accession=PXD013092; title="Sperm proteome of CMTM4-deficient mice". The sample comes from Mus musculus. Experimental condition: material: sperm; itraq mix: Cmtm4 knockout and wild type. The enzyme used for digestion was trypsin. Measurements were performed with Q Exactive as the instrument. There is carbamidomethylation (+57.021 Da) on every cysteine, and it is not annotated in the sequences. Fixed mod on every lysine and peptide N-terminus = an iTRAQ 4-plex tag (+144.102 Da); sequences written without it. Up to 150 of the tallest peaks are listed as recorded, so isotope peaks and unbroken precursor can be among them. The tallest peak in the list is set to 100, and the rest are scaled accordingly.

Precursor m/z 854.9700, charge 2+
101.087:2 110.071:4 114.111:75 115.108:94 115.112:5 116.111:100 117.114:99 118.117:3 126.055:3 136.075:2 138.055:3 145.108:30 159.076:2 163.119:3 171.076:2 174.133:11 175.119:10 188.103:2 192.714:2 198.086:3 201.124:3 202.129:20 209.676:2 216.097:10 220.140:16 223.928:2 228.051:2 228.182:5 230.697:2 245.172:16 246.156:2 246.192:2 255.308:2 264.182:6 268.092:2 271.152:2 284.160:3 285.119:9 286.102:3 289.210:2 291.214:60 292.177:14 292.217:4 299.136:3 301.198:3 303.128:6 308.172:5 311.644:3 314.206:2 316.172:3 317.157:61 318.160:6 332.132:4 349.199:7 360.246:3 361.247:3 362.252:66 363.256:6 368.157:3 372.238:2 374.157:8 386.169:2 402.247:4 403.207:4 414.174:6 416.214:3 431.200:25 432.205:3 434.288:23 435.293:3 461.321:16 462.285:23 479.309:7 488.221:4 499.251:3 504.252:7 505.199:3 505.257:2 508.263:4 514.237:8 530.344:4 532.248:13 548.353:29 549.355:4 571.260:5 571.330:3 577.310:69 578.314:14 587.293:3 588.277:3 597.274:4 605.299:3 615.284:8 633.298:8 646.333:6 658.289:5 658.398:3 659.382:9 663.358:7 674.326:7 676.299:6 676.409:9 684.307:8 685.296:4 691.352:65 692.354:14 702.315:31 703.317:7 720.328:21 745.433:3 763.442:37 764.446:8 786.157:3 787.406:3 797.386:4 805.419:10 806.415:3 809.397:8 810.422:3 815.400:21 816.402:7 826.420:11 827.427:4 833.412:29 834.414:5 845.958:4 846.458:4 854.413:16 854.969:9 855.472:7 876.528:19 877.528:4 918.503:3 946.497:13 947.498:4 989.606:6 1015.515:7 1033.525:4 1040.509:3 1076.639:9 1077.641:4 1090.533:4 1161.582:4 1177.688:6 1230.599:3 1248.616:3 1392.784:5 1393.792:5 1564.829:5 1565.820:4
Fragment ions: {"291.21": "y1 +K", "362.25": "y2 +A", "461.32": "y3 +V", "548.35": "y4 +S", "676.41": "y5 +Q", "763.44": "y6 +S", "876.53": "y7 +L", "989.61": "y8 +L", "1076.64": "y9 +S", "1177.69": "y10 +T", "1392.78": "y12 +NT", "202.13": "b1 +G", "317.16": "b2 +N[Deamidated]", "431.20": "b3 +N", "532.25": "b4 +T", "633.30": "b5 +T", "720.33": "b6 +S", "833.41": "b7 +L", "946.50": "b8 +L", "1033.53": "b9 +S", "1161.58": "b10 +Q", "1248.62": "b11 +S", "530.34": "y4-H2O", "658.40": "y5-H2O", "659.38": "y5-NH3", "745.43": "y6-H2O", "414.17": "b3-NH3", "514.24": "b4-H2O", "615.28": "b5-H2O", "702.32": "b6-H2O", "815.40": "b7-H2O", "1015.52": "b9-H2O", "1230.60": "b11-H2O", "174.13": "a1", "403.21": "a3", "504.25": "a4", "605.30": "a5", "805.42": "a7", "918.50": "a8", "845.96": "prec-H2O++", "854.97": "prec++", "188.10": "internal NT-CO", "198.09": "internal NT-H2O", "201.12": "internal SL", "216.10": "internal NT", "285.12": "internal SQS-H2O", "303.13": "internal SQS", "314.21": "internal SLL", "416.21": "internal LSQS", "145.11": "cleaved tag", "114.11": "tag reporter", "115.11": "tag reporter", "115.11": "tag reporter", "116.11": "tag reporter", "117.11": "tag reporter", "118.12": "tag reporter isotope", "292.22": "y1 isotope", "318.16": "b2 isotope", "363.26": "y2 isotope", "432.21": "b3 isotope", "505.26": "a4 isotope", "549.36": "y4 isotope", "703.32": "b6-H2O isotope", "764.45": "y6 isotope", "806.42": "a7 isotope", "816.40": "b7-H2O isotope", "834.41": "b7 isotope", "846.46": "prec-H2O++ isotope", "855.47": "prec++ isotope", "877.53": "y7 isotope", "947.50": "b8 isotope", "1077.64": "y9 isotope", "1393.79": "y12 isotope"}
Peptide: GN[Deamidated]NTTSLLSQSVAK [98%]
Formula: C66[13C]6H125N19[15N]2O26
Backbone bonds with an ion: 13 of 13
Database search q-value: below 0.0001
Source protein: Cytochrome b-c1 complex subunit 2, mitochondrial (Uqcrc2, Q9DB77)
Position in protein: 302-315
Species: Mus musculus
Neutral mass: 1707.925 Da
Order not fixed by the main ion series: none